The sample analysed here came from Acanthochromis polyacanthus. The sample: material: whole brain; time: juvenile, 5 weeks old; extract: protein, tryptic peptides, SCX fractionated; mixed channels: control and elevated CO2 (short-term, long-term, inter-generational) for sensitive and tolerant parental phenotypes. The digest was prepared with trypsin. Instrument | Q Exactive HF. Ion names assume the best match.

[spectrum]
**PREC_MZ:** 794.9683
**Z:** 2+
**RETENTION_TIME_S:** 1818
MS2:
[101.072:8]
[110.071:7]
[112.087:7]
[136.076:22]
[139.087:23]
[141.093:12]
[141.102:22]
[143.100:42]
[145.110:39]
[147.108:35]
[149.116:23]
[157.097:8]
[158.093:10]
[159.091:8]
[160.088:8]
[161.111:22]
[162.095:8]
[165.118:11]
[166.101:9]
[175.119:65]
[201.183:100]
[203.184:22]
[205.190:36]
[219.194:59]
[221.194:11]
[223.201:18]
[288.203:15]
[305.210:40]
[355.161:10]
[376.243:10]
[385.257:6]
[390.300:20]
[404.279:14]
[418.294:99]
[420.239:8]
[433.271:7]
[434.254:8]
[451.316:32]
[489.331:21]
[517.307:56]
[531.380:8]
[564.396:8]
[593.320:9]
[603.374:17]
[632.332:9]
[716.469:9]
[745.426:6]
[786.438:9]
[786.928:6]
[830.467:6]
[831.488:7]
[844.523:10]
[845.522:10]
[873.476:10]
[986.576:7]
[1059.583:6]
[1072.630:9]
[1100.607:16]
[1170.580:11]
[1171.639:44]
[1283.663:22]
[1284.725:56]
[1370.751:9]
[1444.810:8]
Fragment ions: 101.07 imm(Q), 112.09 imm(R-NH3), 158.09 y1-NH3, 175.12 y1, 305.21 cleaved tag, 390.30 a1, 418.29 b1, 489.33 b2, 517.31 y4, 603.37 b3, 632.33 y5, 716.47 b4, 745.43 y6, 844.52 b5, 845.52 b5 isotope, 873.48 y7, 986.58 y8, 1072.63 b7, 1100.61 y9, 1171.64 y10
Match: (itraq8)-LANLQIDQLTR - near certain, 98%
Modified residues: an iTRAQ 8-plex tag on the N-terminus
Elemental formula: C62[13C]7H121N20[15N]O21
Monoisotopic mass: 1587.9251 Da
Share of listed intensity explained: 36%
Cleavages seen: 8 of 10
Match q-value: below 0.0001